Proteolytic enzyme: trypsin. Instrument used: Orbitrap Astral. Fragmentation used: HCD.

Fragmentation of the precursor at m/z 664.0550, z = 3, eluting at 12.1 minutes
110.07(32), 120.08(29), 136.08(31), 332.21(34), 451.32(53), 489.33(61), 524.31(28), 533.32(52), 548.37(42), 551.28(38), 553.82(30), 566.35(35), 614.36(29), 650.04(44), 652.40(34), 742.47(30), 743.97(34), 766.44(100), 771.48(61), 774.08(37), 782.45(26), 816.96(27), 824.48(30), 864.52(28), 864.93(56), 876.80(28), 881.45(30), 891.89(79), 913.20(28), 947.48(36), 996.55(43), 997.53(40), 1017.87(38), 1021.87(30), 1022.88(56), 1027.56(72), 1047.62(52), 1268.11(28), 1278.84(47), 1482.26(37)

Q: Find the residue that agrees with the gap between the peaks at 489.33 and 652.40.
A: The match is tyrosine (Y): gap 163.07, residue mass 163.06.

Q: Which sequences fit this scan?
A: (+304.21)-ALYNLVSVYPDK(+304.21) (confidence 0.99)

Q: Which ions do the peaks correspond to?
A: 136.08 [imm(Y)] | 332.21 [y(3)++] | 451.32 [y(1)+] | 489.33 [b(2)+] | 566.35 [y(2)+] | 652.40 [b(3)+] | 766.44 [b(4)+] | 1047.62 [b(7)-H2O+]